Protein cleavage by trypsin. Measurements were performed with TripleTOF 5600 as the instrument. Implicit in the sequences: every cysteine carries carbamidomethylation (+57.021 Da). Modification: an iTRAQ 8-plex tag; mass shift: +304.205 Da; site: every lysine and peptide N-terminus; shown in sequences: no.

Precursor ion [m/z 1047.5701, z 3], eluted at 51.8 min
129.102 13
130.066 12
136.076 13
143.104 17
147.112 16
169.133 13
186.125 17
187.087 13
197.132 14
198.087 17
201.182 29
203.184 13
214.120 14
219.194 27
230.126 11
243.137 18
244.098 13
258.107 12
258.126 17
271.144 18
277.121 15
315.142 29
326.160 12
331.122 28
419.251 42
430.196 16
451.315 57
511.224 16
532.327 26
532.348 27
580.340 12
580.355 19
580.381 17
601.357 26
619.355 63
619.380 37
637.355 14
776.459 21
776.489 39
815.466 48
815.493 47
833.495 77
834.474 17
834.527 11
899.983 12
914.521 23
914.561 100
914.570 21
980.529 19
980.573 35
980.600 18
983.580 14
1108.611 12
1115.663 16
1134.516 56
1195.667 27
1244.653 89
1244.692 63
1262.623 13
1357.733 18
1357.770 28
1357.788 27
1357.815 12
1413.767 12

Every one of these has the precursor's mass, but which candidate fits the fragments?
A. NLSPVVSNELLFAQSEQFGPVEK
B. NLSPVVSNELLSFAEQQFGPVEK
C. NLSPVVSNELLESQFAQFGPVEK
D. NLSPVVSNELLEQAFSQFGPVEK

(D)

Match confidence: very high, 99%
Peak assignments:
914.561: b6+
833.495: y5+
1244.692: b9+
451.315: y1+
815.493: b5+
419.251: b1+
776.489: y4+
619.380: b3+
980.573: y6+
1357.770: b10+
331.122: int(SNE)
1195.667: y8+
532.348: b2+
601.357: b3-H2O+
580.355: y2+
430.196: int(VSNE)
983.580: b7-H2O+
258.107: int(EQ)
1413.767: y10+
1108.611: y7+